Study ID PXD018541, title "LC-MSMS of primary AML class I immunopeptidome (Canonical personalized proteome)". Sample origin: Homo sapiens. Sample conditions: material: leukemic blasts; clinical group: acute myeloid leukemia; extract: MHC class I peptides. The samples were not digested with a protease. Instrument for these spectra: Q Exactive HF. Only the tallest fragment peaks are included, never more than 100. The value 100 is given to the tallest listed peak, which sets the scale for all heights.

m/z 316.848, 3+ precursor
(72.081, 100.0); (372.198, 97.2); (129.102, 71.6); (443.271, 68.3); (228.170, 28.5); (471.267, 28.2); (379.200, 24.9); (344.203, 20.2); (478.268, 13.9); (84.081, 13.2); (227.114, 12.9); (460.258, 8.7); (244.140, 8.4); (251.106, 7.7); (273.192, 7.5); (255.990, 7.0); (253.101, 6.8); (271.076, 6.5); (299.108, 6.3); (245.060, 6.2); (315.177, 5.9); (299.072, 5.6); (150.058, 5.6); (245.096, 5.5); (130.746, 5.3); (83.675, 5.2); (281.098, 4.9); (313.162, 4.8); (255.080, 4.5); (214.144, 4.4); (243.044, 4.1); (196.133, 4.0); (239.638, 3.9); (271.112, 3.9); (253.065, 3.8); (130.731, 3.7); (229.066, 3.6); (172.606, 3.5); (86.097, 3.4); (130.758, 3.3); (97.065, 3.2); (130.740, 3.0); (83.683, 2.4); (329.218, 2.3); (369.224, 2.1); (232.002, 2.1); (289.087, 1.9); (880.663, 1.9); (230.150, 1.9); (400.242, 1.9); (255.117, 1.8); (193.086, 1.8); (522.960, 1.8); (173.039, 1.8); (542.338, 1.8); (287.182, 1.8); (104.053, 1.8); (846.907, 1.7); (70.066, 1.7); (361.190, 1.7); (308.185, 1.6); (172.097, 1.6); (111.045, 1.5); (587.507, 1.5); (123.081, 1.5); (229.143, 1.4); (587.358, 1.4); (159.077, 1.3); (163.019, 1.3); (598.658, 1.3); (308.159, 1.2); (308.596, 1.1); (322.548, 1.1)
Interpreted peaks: 150.058 is y1+ | 251.106 is y2+ | 379.200 is y3+ | 478.268 is y4+ | 239.638 is y4++ | 244.140 is b2+ | 315.177 is b3+ | 372.198 is b4+ | 471.267 is b5+ | 400.242 is b8++ | 361.190 is y3-H2O+ | 460.258 is y4-H2O+ | 227.114 is b2-NH3+ | 287.182 is a3+ | 344.203 is a4+ | 443.271 is a5+ | 228.170 is internal VK | 230.150 is internal KT | 329.218 is internal VKT | 72.081 is immonium V | 84.081 is immonium K-NH3 | 104.053 is immonium M
Candidate: SRAGVVKTM
Conf.: 99%
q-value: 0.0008